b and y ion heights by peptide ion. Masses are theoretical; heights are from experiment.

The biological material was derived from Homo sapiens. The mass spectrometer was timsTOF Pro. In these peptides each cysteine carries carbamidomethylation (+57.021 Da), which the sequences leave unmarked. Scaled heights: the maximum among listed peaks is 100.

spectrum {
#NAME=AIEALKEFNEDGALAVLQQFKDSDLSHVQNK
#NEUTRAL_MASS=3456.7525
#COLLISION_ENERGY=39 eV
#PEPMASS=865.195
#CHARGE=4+
mz Abund label
314.171 65 b3
385.208 34 b4
488.283 48 y4
498.292 84 b5
573.295 49 b10^2
625.342 19 y5
635.823 68 y11^2
659.320 92 b12^2
694.838 71 b13^2
709.357 66 y12^2
712.374 79 y6
751.380 52 b14^2
755.430 31 b7
786.899 68 b15^2
836.433 100 b16^2
837.416 73 y14^2
893.958 55 y15^2
902.498 76 b8
940.485 63 y8
943.492 76 y16^2
979.010 50 y17^2
1016.541 74 b9
1027.517 75 y9
1035.553 87 y18^2
1071.071 50 y19^2
1094.568 34 b20^2
1142.544 39 y10
1221.617 22 y22^2
1278.638 31 y23^2
}

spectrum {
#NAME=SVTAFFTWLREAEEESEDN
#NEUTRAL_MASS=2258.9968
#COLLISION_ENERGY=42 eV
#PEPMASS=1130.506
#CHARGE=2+
mz Abund label
464.162 58 y4
506.261 100 b5
593.205 79 y5
722.247 84 y6
851.290 24 y7
1053.540 94 b9
1320.555 86 y11
}

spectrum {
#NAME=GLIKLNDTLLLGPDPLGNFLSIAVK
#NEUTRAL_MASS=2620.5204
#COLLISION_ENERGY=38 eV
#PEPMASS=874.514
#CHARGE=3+
mz Abund label
246.181 48 y2
284.197 40 b3
428.250 77 b8^2
517.334 63 y5
541.334 41 b10^2
579.848 94 y11^2
626.387 36 b12^2
630.419 48 y6
685.888 42 y13^2
714.398 76 y14^2
754.446 21 b7
770.940 16 y15^2
777.487 36 y7
855.493 53 b8
891.530 23 y8
948.551 65 y9
968.578 100 b9
1061.635 19 y10
1081.662 41 b10
1158.688 57 y11
1194.746 33 b11
1251.767 30 b12
1273.715 30 y12
1370.768 36 y13
1427.789 52 y14
}

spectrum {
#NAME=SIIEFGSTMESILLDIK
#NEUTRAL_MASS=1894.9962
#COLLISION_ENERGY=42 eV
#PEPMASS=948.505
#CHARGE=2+
mz Abund label
314.207 85 b3
375.224 55 y3
443.250 77 b4
488.308 16 y4
590.318 67 b5
601.392 36 y5
647.340 40 b6
714.476 22 y6
734.372 32 b7
801.508 42 y7
835.420 49 b8
930.551 100 y8
1061.591 26 y9
1162.639 28 y10
1249.671 37 y11
1306.692 23 y12
1453.761 42 y13
1521.787 15 b14
}

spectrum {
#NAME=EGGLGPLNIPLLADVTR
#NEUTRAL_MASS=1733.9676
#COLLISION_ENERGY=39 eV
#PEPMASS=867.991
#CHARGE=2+
mz Abund label
375.235 33 y3
490.262 66 y4
511.251 65 b6
624.335 42 b7
674.383 63 y6
738.378 45 b8
787.467 79 y7
851.462 47 b9
884.520 100 y8
1111.647 36 y10
1321.784 40 y12
}

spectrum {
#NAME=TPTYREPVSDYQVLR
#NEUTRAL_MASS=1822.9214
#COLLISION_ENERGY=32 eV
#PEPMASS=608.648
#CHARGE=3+
mz Abund label
374.685 73 b6^2
387.271 33 y3
472.745 67 b8^2
515.330 67 y4
619.320 43 b5
678.393 35 y5
681.362 35 y11^2
748.362 33 b6
762.894 59 y12^2
793.420 37 y6
813.418 76 y13^2
861.944 100 y14^2
880.452 25 y7
944.484 28 b8
1076.573 24 y9
1146.543 34 b10
1205.616 36 y10
}